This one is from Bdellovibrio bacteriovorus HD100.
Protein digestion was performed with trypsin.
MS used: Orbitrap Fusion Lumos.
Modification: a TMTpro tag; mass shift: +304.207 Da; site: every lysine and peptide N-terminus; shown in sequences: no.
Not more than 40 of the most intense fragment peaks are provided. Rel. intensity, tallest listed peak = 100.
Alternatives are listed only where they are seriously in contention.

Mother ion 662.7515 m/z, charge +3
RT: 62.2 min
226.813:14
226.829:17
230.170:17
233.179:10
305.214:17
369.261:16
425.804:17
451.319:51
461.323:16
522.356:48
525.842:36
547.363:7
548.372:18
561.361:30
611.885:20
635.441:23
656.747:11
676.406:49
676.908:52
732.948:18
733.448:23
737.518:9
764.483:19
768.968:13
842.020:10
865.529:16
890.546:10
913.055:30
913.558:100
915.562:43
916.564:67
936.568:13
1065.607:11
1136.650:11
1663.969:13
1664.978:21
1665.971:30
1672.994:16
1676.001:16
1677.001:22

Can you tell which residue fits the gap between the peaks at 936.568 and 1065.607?
Peak-to-peak difference 129.039; matches glutamate (E), residue mass 129.043.

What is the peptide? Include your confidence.
KLAEATELAK
Assignment confidence: very strong

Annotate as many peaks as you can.
305.21 -> intact tag; 369.26 -> b1++; 425.80 -> b2++; 451.32 -> y1; 461.32 -> b3++; 522.36 -> y2; 525.84 -> b4++; 561.36 -> b5++; 611.89 -> b6++; 635.44 -> y3; 656.75 -> prec-H2O+++; 676.41 -> b7++; 676.91 -> b7++ isotope; 732.95 -> b8++; 733.45 -> b8++ isotope; 737.52 -> b1; 764.48 -> y4; 865.53 -> y5; 936.57 -> y6; 1065.61 -> y7; 1136.65 -> y8

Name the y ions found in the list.
y1, y2, y3, y4, y5, y6, y7 and y8.

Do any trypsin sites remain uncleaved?
1 (after K1).

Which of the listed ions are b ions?
b1, b2, b3, b4, b5, b6, b7 and b8.

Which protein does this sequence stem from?
ATP-dependent Clp protease subunit (clpA, Q6MNG8), residues 9 to 18.